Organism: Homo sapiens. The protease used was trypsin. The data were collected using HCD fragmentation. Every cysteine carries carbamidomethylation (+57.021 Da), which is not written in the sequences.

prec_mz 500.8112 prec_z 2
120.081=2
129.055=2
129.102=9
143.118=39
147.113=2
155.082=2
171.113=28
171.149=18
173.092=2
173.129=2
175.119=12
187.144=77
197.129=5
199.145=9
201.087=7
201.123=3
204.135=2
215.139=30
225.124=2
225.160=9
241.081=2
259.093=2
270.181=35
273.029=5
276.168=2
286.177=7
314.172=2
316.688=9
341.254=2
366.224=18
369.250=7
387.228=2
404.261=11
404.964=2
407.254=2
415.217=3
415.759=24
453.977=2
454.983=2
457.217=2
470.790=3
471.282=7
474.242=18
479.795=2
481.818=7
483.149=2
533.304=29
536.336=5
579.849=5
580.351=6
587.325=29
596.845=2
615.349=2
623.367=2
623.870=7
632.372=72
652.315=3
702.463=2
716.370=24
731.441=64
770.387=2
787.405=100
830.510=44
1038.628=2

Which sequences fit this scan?
1) GIVVVEKTR, near certain, 99%

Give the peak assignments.
a2 = 143.118; b2 = 171.113; internal-VV-CO = 171.149; y1 = 175.119; internal-VV = 199.145; b3 = 270.181; y2 = 276.168; y5^2 = 316.688; a4 = 341.254; y6^2 = 366.224; b4 = 369.250; y3 = 404.261; y7^2 = 415.759; y4 = 533.304; y5-NH3 = 615.349; y5 = 632.372; y6 = 731.441; y7 = 830.510

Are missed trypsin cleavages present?
Number missed: 1, directly after K7.

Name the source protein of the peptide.
Fanconi anemia core complex-associated protein 24 (FAAP24, Q9BTP7), residues 87 to 95.

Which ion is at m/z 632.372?
The ion at m/z 632.372 is y5, corresponding to the last 5 residues (VEKTR), charge 1+.